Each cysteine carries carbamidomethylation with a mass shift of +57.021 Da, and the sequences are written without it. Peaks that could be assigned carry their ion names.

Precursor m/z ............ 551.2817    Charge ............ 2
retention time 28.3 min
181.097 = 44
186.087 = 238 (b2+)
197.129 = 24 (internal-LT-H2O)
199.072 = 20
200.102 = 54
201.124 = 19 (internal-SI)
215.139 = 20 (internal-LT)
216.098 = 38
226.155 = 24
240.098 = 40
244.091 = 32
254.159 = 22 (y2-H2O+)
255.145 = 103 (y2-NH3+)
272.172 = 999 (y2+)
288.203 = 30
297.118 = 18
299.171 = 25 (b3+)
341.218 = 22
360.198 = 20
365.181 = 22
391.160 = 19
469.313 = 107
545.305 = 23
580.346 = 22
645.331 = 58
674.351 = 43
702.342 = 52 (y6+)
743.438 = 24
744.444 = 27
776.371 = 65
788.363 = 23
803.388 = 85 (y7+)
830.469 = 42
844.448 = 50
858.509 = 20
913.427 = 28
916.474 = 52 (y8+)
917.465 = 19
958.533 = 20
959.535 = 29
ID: GQLTSIDDPR (confidence 90%)
Modified residues: none
Formula: C45H76N14O18
Intensity explained: 63%
Cleavages seen: 4 of 9
Protein: MORN repeat-containing protein 5 (LMXM_22_1270, E9AVV9)
Residues: 396-405
Precursor neutral mass: 1100.549 Da
Order not shown by the fragments: G1-Q2, S5-D8, P9-R10

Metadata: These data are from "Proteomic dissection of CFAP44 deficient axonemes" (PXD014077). The sample is from Leishmania mexicana MHOM/GT/2001/U1103. The sample: strain: MHOM/GT/2001/U1103 Cas9 T7; material: flagellar skeletons (axonemes) of promastigotes; genotype: parental (Cas9 T7); extract: detergent- and salt-insoluble flagellar skeleton fraction. The proteins were cleaved with trypsin. Acquisition: HCD on Q Exactive.